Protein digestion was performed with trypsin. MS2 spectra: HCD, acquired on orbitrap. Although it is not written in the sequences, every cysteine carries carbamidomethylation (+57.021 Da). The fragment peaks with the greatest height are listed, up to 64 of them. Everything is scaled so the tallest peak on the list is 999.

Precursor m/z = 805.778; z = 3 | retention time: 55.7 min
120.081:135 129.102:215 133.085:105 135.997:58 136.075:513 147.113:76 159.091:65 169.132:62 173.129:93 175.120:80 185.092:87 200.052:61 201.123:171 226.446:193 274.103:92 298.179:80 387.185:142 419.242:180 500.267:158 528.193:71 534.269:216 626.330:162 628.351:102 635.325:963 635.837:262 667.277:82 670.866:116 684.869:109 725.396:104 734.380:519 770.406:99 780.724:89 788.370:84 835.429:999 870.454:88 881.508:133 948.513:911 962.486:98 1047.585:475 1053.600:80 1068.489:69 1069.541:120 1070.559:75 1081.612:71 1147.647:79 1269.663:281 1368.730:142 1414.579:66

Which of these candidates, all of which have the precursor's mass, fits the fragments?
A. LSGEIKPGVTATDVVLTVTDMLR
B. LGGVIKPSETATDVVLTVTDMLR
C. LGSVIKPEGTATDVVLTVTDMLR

Choice A (LSGEIKPGVTATDVVLTVTDMLR).

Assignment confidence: 99%
Interpreted peaks:
175.120 y1
419.242 y3
534.269 y4
635.325 y5
734.380 y6
835.429 y7
948.513 y8
1047.585 y9
201.123 b2
387.185 b4
500.267 b5
881.508 b9
1053.600 b11
1269.663 b13
1368.730 b14
684.869 b14^2+
626.330 b13-18^2+
725.396 b15-18^2+
173.129 a2
274.103 SGE internal